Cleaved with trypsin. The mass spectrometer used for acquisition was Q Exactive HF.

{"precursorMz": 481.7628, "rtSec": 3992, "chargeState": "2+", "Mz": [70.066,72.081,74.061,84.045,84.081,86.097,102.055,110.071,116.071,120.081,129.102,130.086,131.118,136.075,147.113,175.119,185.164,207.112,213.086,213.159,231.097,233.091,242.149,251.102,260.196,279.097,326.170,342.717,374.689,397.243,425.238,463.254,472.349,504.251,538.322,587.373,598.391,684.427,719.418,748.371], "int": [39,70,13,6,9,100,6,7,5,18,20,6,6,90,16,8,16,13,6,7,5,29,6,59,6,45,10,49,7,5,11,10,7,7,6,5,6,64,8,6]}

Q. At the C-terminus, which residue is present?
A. K = lysine.

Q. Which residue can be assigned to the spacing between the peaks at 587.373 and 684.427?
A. The residue matching the gap of 97.054 is proline (P), residue mass 97.053.

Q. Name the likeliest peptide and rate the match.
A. YDPDLVLK (prob. 0.99)

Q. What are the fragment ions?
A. 147.113 [y1] | 260.196 [y2] | 472.349 [y4] | 587.373 [y5] | 684.427 [y6] | 342.717 [y6^2+] | 279.097 [b2] | 129.102 [y1-18] | 130.086 [y1-17] | 251.102 [a2] | 185.164 [internal LV-28] | 213.086 [internal DP] | 213.159 [internal LV] | 326.170 [internal PDL] | 425.238 [internal PDLV] | 538.322 [internal PDLVL] | 70.066 [immonium P] | 72.081 [immonium V] | 84.081 [immonium K-17] | 86.097 [immonium L/I] | 136.075 [immonium Y]

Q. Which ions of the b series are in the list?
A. b2.

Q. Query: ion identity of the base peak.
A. Ion immonium L/I is the peak at m/z 86.097: the immonium ion of leucine or isoleucine.

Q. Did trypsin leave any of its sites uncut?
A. No missed sites.

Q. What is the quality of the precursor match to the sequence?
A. The error is -1.0 ppm, given a calculated m/z of 481.7633.